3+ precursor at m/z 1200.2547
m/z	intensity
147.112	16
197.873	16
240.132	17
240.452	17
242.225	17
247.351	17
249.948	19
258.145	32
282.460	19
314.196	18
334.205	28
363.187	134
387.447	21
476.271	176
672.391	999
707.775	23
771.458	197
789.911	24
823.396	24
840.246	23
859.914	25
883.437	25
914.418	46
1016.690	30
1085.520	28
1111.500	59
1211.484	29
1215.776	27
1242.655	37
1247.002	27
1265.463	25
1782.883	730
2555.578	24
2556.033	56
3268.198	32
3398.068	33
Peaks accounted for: y6 = 672.391; y17 = 1782.883; y7 = 771.458; y4 = 476.271; y3 = 363.187; b9 = 914.418; y11 = 1242.655; y2-H2O = 258.145; y17-NH3 2+ = 883.437; internal APA = 240.132; y1 = 147.112
Potential peptides:
1. NGQESGVEIGIDTIQFGAPASNGNENEVVPVLSEK, 60%
Neutral mass: 3597.742 Da

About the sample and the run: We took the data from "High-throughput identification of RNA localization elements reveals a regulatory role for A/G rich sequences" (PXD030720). In terms of species, the sample is from Mus musculus. Protein digestion was performed with trypsin. The peptides were measured on Q Exactive HF. Fragment peaks have been charge-reduced to 1+ wherever their charge could be determined.